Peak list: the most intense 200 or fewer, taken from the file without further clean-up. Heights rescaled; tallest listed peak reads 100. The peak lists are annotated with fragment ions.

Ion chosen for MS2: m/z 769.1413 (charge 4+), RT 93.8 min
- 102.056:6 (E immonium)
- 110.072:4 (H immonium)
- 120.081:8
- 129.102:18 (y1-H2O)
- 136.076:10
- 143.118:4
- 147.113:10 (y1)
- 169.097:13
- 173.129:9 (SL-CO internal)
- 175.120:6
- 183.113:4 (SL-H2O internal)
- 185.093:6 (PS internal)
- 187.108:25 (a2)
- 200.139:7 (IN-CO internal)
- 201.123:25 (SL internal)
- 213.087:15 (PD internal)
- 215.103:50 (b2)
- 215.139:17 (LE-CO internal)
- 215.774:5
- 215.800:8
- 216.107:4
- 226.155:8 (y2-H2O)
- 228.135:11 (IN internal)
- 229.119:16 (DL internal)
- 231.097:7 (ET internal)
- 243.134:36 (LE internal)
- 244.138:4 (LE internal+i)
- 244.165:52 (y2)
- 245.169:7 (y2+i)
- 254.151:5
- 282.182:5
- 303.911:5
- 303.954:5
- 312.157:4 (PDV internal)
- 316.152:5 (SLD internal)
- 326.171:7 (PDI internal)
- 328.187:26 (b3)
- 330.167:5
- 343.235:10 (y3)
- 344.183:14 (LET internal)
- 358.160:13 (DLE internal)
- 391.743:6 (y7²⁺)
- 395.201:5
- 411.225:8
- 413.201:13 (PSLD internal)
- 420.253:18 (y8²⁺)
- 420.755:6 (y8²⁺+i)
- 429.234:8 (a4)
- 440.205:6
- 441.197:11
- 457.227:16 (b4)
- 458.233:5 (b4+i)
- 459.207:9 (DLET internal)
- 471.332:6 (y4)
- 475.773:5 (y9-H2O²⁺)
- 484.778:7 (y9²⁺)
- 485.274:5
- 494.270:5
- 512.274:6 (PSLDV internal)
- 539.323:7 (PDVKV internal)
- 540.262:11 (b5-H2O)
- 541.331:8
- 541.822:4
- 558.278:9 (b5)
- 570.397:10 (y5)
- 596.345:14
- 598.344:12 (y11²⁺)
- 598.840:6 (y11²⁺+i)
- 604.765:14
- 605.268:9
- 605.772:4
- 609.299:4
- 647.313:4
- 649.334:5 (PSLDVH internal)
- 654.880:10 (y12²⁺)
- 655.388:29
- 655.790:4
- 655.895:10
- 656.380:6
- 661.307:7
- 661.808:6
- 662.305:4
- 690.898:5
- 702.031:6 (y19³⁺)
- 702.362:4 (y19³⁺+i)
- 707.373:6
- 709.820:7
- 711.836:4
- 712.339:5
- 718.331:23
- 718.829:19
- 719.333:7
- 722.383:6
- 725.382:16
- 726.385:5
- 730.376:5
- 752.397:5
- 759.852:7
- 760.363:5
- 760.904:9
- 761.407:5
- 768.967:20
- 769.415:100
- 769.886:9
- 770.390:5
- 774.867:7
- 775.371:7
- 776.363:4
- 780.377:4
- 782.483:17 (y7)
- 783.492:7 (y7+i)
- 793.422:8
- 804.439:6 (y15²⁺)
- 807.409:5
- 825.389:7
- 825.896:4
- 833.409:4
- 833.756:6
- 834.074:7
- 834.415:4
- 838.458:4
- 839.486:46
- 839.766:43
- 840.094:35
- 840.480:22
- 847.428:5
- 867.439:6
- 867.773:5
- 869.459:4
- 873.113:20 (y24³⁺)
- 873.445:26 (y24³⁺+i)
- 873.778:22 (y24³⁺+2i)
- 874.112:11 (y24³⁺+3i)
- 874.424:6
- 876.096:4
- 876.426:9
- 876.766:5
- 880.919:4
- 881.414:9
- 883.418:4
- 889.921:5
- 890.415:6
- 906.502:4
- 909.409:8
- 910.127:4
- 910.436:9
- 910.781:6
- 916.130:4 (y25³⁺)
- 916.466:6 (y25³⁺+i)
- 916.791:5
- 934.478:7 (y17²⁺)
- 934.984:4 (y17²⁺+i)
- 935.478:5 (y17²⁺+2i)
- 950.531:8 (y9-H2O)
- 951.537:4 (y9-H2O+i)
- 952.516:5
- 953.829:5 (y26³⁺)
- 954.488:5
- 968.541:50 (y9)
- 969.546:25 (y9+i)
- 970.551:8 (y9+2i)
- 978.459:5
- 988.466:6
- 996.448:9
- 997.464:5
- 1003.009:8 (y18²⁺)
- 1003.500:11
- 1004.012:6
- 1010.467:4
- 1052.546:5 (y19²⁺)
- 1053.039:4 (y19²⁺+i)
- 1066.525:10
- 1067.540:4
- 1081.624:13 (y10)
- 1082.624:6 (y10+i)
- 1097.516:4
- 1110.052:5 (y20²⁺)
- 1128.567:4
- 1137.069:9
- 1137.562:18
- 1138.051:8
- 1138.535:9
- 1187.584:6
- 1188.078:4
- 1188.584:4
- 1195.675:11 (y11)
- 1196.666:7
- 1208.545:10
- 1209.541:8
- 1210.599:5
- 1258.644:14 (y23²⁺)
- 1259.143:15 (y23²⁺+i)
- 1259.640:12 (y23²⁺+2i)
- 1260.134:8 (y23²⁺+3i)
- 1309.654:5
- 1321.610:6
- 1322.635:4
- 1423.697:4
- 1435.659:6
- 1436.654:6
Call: VDLETPSLDVHMESPDINIEGPDVKVPK
Match confidence: 0.99
Other contenders: none
PTMs: none; Elemental formula: C134H217N33O47S; Share of listed intensity explained: 47%; Backbone bonds with an ion: 20 of 27; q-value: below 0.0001; Protein match: AHNAK nucleoprotein (Ahnak, E9Q616)

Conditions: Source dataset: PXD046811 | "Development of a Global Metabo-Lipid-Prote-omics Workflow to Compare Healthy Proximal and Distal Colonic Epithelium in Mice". The sample analysed here came from Mus musculus. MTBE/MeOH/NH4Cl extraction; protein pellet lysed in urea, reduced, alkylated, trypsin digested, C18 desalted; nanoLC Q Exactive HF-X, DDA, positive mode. Experimental condition: genotype: wild type; health: healthy. Digested with trypsin. The measurements used Q Exactive HF-X as the mass spectrometer and HCD for fragmentation.